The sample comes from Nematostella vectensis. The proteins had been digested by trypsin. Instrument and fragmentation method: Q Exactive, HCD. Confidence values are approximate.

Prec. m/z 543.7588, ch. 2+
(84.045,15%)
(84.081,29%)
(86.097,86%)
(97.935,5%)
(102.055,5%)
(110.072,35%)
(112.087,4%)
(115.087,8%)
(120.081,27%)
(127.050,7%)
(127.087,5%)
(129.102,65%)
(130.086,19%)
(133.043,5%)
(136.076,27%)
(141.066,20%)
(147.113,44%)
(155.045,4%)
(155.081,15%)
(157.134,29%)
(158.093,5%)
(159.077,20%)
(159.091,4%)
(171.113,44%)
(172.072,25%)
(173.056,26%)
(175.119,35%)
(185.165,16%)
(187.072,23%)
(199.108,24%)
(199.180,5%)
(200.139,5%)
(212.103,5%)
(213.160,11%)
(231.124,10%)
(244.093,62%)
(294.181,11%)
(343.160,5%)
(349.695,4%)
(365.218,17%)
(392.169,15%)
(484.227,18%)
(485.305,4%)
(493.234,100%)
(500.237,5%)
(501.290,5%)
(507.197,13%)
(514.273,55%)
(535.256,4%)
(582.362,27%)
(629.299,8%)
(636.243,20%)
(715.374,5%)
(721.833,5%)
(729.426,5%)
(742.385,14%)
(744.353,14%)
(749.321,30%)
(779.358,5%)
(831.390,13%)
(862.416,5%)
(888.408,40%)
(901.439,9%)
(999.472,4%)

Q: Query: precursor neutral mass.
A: The neutral mass is 1085.503 Da, from (m/z − 1.00728) × 2.

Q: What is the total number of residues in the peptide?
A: Length: 10 residues.

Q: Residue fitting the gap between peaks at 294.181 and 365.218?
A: The residue mass of alanine (A) is 71.037, which matches the gap of 71.037.

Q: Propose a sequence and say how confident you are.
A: TPGSSYEAFK (0.99)

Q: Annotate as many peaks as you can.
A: y(1) at 147.113, y(2) at 294.181, y(3) at 365.218, y(6) at 744.353, y(7) at 831.390, y(8) at 888.408, y(9)++ at 493.234, b(2) at 199.108, b(4) at 343.160, y(1)-H2O at 129.102, y(1)-NH3 at 130.086, y(9)-H2O++ at 484.227, a(2) at 171.113, immonium E-H2O at 84.045, immonium K-NH3 at 84.081, immonium E at 102.055, immonium F at 120.081, immonium Y at 136.076

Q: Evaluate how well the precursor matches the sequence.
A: From the calculated m/z, 543.7587, an error of +0.1 ppm follows.

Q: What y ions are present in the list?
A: y1, y2, y3, y6, y7, y8 and y9.